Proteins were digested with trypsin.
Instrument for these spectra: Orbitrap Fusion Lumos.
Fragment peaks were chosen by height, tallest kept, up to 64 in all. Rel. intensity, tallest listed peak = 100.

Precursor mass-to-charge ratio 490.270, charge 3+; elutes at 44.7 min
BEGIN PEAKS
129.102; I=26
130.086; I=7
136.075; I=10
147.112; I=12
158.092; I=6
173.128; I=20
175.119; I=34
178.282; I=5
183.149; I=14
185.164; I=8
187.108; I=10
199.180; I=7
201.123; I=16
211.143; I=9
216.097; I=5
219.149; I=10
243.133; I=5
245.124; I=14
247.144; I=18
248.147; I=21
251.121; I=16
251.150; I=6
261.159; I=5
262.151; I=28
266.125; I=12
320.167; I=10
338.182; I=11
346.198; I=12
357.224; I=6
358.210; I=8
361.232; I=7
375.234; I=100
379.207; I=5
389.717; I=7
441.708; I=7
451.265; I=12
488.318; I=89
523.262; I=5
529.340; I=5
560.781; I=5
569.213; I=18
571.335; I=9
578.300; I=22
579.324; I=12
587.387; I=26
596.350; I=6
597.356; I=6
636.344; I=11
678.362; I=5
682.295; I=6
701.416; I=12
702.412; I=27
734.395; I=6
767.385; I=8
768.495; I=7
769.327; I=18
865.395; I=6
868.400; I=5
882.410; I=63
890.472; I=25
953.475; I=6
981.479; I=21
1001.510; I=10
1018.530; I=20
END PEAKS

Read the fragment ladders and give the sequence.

Neutral precursor mass: 1467.788 Da, from m/z 490.270 at charge 3+.

The y ions, taken from the C-terminus, build up from water plus a proton (19.018):
y1 175.119: +156.101 = R
y2 262.151: +87.032 = S
y3 375.234: +113.083 = L/I
y4 488.318: +113.084 = L/I
y5 587.387: +99.069 = V
y6 702.412: +115.025 = D
y8 890.472: +188.060 = perhaps G + M, or S + T (order unknown)
y9 1018.530: +128.058 = Q
Mass difference, last y ion to MH+: 450.27 = an unread stretch

b ladder as read from the N-terminus, with a proton (1.007) as the base:
b2 201.123: +200.116 = perhaps L/I + S, or T + V (order unknown)
b4 451.265: +250.142 = perhaps H + L/I (order unknown)
b5 579.324: +128.059 = Q
b6 636.344: +57.020 = G
b7 767.385: +131.041 = M
b8 882.410: +115.025 = D
b9 981.479: +99.069 = V

These steps get as far as <gap 200.116><gap 250.142>QGMDVLLSR, leaving the gaps open. L stands for leucine or isoleucine, which have the same mass.

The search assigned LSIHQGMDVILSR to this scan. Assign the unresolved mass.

LS accounts for the 200.116 gap (calc. 200.116).
IH accounts for the 250.142 gap (calc. 250.143).
The peptide's calculated mass is 1467.787 Da.

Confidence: 0.99
Identified fragments: 158.092 (y1-NH3+), 173.128 (a2+), 175.119 (y1+), 201.123 (b2+), 245.124 (y2-NH3+), 251.150 (internal-IH), 262.151 (y2+), 266.125 (internal-HQ), 338.182 (internal-SIH), 357.224 (y3-H2O+), 358.210 (y3-NH3+), 375.234 (y3+), 379.207 (internal-IHQ), 441.708 (b8++), 451.265 (b4+), 488.318 (y4+), 578.300 (y10++), 579.324 (b5+), 587.387 (y5+), 636.344 (b6+), 678.362 (y12++), 702.412 (y6+), 767.385 (b7+), 882.410 (b8+), 890.472 (y8+), 981.479 (b9+), 1001.510 (y9-NH3+), 1018.530 (y9+)